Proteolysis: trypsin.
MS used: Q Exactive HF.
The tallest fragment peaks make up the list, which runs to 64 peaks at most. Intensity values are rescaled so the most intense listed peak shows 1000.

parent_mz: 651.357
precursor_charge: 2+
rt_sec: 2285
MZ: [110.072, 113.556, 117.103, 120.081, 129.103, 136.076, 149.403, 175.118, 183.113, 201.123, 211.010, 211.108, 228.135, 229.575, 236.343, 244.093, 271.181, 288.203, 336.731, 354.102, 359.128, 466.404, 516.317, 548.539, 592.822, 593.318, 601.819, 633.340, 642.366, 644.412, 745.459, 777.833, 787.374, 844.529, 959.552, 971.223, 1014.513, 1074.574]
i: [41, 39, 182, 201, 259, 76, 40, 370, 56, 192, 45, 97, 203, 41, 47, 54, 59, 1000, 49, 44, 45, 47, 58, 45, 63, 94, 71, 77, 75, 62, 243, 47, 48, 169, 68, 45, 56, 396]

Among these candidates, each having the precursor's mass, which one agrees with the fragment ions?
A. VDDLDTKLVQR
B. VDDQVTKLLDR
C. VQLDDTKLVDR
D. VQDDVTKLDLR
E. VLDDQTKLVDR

D, that is, VQDDVTKLDLR.

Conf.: 99%
Explained peaks: 175.118 (y1); 183.113 (int. VT-18); 201.123 (int. VT); 211.108 (b2-17); 228.135 (b2); 244.093 (int. QD); 271.181 (y2-17); 288.203 (y2); 516.317 (y4); 592.822 (y10-18^2); 593.318 (y10-17^2); 601.819 (y10^2); 644.412 (y5); 745.459 (y6); 844.529 (y7); 959.552 (y8); 1014.513 (b9); 1074.574 (y9)